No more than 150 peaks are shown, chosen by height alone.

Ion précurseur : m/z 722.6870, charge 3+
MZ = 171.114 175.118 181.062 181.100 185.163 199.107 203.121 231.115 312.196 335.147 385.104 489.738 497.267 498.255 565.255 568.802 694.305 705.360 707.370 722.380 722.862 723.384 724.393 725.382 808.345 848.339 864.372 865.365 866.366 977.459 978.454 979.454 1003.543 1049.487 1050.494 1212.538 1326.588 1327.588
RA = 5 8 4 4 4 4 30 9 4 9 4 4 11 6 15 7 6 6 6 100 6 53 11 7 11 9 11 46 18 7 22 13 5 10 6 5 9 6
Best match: MVPTINAINYALGNEMVC[Carbamidomethyl]R, 99%
Modifications: carbamidomethylation on C18
Molecular formula: C92H152N26O28S3
Theoretical neutral mass: 2165.0432 Da
Precursor mass error: -1.8 ppm
Bonds covered: 11 of 18
Observed mass: 2165.039 Da
Assigned peaks:
internal-LG	171.114
y1	175.118
internal-PT	199.107
a2	203.121
b2	231.115
y2	335.147
y8++	489.738
y4	565.255
y5	694.305
y6	808.345
y7-NH3	848.339
y7	865.365
y7 M+1	866.366
y8	978.454
y8 M+1	979.454
y9	1049.487
y9 M+1	1050.494
y10	1212.538
y11	1326.588
y11 M+1	1327.588

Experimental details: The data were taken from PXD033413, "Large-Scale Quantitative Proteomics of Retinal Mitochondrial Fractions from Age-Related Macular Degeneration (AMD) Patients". Species of origin: Homo sapiens. Recorded for this sample: material: retinal pigment epithelium, organelle-enriched fraction; clinical group: no AMD (Minnesota Grading System stage 1). Protein digestion was performed with trypsin. Instrument of acquisition: Orbitrap Fusion Lumos.